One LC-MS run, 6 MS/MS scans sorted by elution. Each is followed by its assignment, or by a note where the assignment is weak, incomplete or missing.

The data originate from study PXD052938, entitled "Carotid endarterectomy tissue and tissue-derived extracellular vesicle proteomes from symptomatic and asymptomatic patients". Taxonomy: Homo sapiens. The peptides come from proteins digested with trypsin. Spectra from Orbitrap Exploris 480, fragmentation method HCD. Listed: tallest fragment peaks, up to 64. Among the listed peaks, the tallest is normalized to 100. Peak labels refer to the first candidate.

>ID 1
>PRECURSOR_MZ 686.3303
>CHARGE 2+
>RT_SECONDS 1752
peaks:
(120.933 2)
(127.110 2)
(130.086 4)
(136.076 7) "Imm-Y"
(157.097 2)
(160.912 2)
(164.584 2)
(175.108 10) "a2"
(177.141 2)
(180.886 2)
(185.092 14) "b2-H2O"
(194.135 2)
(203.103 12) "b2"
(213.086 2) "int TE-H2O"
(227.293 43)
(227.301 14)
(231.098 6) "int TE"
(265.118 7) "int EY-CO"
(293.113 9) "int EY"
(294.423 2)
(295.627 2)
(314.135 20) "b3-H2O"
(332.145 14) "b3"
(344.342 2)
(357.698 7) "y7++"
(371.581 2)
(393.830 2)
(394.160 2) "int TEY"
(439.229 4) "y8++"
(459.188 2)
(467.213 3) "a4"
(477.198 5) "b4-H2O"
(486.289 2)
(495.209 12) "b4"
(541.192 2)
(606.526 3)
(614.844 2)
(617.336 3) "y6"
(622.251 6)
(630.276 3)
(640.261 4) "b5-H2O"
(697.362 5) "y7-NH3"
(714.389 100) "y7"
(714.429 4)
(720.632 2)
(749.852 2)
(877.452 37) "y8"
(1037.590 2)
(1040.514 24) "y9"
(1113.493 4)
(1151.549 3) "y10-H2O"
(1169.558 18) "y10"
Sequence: TTEYYPNGGLTR
Confidence: 90%
Calculated mass: 1370.6466 Da
Backbone bonds with an ion: 5 of 11
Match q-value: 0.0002
From protein: Apolipoprotein(a) (LPA, P08519)
Precursor neutral mass: 1370.646 Da
Residues whose order the peaks leave open: N7-R12

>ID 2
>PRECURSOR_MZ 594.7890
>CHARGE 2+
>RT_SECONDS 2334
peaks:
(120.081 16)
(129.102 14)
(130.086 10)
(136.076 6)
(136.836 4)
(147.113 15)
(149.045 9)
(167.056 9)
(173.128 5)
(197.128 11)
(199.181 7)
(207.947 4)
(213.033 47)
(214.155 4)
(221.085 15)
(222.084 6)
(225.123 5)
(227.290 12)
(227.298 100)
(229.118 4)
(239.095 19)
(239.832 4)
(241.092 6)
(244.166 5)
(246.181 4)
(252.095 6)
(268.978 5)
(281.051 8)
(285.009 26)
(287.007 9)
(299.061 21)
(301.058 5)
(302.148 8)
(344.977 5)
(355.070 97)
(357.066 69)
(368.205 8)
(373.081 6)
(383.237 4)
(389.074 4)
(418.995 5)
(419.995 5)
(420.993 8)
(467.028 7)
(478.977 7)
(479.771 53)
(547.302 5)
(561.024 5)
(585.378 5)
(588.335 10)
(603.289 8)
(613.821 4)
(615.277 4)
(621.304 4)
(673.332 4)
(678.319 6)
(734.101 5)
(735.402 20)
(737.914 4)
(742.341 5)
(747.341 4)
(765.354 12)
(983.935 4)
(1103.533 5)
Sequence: unidentified
Precursor neutral mass: 1187.563 Da

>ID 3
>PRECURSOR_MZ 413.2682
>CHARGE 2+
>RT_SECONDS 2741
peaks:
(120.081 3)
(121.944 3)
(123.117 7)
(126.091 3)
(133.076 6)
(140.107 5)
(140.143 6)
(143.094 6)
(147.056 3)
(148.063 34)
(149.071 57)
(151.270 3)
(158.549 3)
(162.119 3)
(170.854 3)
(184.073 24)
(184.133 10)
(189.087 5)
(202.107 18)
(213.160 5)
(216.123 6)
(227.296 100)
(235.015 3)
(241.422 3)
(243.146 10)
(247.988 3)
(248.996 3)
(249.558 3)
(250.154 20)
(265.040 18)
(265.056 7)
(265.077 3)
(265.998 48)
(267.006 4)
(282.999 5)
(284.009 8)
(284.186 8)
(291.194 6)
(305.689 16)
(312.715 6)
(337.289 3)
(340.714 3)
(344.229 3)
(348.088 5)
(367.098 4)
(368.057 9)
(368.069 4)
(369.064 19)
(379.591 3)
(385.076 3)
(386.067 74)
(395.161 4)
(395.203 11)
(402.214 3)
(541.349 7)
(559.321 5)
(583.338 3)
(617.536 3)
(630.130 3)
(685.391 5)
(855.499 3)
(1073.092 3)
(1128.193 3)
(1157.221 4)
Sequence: not identified
Precursor neutral mass: 824.522 Da

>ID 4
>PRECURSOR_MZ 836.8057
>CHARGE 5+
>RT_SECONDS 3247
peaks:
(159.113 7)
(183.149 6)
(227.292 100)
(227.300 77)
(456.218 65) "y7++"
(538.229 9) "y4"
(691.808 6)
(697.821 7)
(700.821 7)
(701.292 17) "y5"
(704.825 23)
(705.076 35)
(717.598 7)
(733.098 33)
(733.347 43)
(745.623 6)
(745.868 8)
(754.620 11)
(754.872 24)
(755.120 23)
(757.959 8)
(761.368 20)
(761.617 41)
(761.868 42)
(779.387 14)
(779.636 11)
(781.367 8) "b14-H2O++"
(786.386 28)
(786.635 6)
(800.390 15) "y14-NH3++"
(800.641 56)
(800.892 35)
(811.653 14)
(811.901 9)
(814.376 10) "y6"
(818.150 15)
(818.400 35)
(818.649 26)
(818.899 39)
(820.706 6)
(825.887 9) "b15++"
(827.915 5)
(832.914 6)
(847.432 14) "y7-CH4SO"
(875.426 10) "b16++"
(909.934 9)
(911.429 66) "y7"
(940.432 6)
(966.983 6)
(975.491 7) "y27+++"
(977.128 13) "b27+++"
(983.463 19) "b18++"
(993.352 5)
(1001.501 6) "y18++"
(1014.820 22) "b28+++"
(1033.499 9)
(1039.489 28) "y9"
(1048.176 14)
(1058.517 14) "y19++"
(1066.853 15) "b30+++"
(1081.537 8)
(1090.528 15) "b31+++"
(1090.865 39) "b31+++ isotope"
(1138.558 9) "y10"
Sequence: LRGEQM(ox)ASYFGHSVAVTDVNGDGRHDLLVGAPLYM(ox)ESR
Confidence: 90%
Calculated mass: 4178.9902 Da
Backbone bonds with an ion: 14 of 37
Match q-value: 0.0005
From protein: Integrin alpha-IIb (ITGA2B, P08514)
Precursor neutral mass: 4178.992 Da
Residues whose order the peaks leave open: L1-G11, H12-A15, T17-D18, G21-L27, M35-R38

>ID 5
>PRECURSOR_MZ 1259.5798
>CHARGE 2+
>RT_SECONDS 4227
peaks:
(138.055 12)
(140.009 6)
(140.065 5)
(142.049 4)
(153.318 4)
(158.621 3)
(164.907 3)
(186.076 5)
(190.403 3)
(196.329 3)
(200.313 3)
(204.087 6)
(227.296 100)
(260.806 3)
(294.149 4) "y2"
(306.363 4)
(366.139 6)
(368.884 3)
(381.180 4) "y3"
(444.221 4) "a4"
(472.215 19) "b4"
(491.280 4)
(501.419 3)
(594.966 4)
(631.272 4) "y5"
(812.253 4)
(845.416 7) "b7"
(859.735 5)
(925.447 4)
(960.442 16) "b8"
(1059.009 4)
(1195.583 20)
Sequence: RAEDYPIDLYYLM(ox)DLSYSM(ox)K
Confidence: 90%
Calculated mass: 2517.1444 Da
Backbone bonds with an ion: 6 of 19
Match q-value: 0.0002
From protein: Integrin beta-1 (ITGB1, P05556)
Precursor neutral mass: 2517.145 Da
Residues whose order the peaks leave open: R1-D4, Y5-I7, L9-L15, S16-Y17, M19-K20

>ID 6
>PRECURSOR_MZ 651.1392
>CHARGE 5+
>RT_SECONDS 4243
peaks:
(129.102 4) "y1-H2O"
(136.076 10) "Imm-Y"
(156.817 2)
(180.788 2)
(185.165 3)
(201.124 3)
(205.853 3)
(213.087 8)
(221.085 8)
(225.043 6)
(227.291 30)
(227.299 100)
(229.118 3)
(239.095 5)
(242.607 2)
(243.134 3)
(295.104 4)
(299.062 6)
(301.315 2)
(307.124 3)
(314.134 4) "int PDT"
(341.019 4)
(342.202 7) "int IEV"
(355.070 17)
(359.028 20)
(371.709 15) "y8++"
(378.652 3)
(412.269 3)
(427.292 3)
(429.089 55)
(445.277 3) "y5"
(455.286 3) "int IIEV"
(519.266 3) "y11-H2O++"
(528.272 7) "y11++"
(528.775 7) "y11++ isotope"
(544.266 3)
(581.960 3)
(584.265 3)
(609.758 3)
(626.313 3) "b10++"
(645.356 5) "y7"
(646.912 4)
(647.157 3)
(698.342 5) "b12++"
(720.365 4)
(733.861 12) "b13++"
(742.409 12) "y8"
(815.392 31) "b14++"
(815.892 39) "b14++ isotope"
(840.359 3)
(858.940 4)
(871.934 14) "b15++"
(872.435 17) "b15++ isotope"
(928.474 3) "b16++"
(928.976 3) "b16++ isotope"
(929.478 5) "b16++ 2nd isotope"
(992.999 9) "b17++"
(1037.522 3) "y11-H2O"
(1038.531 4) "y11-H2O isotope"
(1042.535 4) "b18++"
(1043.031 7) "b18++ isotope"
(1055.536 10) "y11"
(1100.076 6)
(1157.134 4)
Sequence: DRHRDFPDVISGAYIIEVIPDTPAEAGGLK
Confidence: 90%
Calculated mass: 3250.6622 Da
Backbone bonds with an ion: 12 of 29
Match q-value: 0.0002
From protein: Serine protease HTRA1 (HTRA1, Q92743)
Precursor neutral mass: 3250.660 Da
Residues whose order the peaks leave open: D1-I10, S11-G12, P20-T22, A24-E25, A26-K30